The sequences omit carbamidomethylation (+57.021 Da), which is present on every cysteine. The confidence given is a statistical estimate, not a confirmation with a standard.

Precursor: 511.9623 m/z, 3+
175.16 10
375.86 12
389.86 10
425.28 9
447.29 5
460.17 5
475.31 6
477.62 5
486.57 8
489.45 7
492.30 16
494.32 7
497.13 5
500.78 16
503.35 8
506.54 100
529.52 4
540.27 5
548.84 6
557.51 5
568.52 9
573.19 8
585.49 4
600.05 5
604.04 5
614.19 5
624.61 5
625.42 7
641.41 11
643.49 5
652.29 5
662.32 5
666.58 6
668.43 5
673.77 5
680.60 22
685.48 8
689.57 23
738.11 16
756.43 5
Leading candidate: RLEQNHAQLLRR
Chance of being right: 99%
Modified residues: none | Elemental formula: C64H112N26O18 | Error: +0.2 ppm | Share of listed intensity explained: 31% | Source protein: Caveolae-associated protein 2 (CAVIN2, A0A6J0UZT4) | Residues: 152-163 | Organism: Pogona vitticeps | Order taken from the database: L2-E3, Q4-N5, L9-R11
Marked peaks:
y1	175.16
b6²⁺	389.86
b7²⁺	425.28
y7²⁺	447.29
b8²⁺	489.45
y4	557.51
y9²⁺	568.52
b5	641.41
y5-NH3	668.43
b11²⁺ or y11-H2O²⁺	680.60
y5	685.48
y11²⁺	689.57
y6	756.43

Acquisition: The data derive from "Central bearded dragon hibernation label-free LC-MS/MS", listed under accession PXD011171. Sampled organism(s): Pogona vitticeps. Protease for the digest: trypsin. Instrument of acquisition: Orbitrap Fusion Lumos. Fragment tolerance: 0.5 m/z.